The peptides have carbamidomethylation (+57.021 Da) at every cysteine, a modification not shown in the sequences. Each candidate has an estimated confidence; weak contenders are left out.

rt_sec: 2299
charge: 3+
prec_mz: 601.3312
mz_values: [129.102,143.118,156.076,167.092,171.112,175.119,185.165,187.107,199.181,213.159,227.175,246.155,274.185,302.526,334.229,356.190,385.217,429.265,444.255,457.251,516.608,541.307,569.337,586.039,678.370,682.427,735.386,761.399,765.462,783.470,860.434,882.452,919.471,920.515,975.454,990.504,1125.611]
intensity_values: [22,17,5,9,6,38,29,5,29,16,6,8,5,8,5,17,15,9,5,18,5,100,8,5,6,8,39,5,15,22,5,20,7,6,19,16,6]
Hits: {"RLDIALTHFGHPAPTR": "99%"}
Modified residues: none
Elemental formula: C81H128N26O21
Intensity explained: 53%
Bonds covered: 10 of 15
Residues the ladder does not order: R1-D3, I4-A5, A13-T15
What each peak is: y1 at 175.12, y3-NH3 at 356.19, b3 at 385.22, y4 at 444.26, y5 at 541.31, b5 at 569.34, y6 at 678.37, b6 at 682.43, y7 at 735.39, b7-H2O at 765.46, b7 at 783.47, y8 at 882.45, b8 at 920.52

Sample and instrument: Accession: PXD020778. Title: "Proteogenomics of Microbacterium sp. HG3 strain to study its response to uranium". Source species: Microbacterium sp. Conditions of this sample: strain: HG3. The digesting enzyme was trypsin. Run on Q Exactive HF.